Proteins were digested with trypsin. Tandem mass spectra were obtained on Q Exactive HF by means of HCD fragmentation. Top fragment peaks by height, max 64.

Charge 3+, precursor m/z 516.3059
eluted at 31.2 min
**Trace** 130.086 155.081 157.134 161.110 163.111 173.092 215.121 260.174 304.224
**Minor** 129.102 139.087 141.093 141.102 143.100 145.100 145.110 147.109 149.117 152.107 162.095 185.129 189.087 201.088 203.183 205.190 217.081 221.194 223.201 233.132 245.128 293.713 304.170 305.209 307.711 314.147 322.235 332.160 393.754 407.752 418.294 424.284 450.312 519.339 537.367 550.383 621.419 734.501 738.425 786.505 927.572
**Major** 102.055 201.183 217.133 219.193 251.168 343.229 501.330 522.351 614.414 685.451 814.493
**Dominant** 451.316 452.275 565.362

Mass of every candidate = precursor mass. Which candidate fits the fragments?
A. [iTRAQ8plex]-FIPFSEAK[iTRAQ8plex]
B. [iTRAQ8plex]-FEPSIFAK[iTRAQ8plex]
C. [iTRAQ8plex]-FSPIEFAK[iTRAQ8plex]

A - [iTRAQ8plex]-FIPFSEAK[iTRAQ8plex].

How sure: 0.98
Peaks accounted for: 102.055 -> imm(E); 305.209 -> intact tag; 314.147 -> int PFS-H2O; 332.160 -> int PFS; 424.284 -> a1; 451.316 -> y1; 452.275 -> b1; 522.351 -> y2; 537.367 -> a2; 565.362 -> b2; 738.425 -> y4